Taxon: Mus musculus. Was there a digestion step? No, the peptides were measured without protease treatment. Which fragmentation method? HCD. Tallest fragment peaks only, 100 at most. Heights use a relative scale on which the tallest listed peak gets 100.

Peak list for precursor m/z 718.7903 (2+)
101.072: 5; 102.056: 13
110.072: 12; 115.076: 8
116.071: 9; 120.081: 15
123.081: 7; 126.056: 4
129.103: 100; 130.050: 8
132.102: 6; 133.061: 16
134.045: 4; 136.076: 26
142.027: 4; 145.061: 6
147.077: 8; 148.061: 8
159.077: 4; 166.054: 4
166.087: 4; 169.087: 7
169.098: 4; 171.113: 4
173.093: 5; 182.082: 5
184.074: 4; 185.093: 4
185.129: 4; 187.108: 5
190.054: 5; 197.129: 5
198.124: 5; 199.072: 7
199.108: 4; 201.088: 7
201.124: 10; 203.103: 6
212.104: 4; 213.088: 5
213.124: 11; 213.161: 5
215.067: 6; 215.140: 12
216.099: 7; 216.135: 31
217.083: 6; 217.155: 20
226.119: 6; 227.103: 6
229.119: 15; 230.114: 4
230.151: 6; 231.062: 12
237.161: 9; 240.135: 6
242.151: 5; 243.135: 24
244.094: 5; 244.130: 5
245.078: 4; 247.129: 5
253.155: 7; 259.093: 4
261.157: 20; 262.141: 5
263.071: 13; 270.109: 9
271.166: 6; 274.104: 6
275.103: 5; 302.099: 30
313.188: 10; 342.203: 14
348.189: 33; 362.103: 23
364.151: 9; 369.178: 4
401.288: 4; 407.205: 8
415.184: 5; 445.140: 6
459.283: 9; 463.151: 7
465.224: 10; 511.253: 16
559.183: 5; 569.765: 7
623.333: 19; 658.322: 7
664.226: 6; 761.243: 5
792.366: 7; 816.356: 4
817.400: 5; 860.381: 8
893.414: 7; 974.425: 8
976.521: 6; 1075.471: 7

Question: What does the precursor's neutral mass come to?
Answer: 1435.566 Da, the result of (m/z minus 1.00728) times 2.

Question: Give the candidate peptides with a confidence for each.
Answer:
- [Acetyl]-GDM[Oxidation]TNSDFYSKN 0.99

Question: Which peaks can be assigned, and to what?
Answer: 120.081 = F immonium, 133.061 = y1, 136.076 = Y immonium, 215.067 = b2, 244.130 = y2-NH3, 261.157 = y2, 348.189 = y3, 362.103 = b3, 445.140 = b4-H2O, 463.151 = b4, 511.253 = y4, 559.183 = b5-H2O, 658.322 = y5, 664.226 = b6, 761.243 = b7-H2O, 860.381 = y7, 974.425 = y8, 1075.471 = y9

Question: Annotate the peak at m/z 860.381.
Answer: The peak at m/z 860.381 comes from y7, that is, the last 7 residues (SDFYSKN), charge 1+.

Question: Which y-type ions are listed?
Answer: y1, y2, y3, y4, y5, y7, y8 and y9.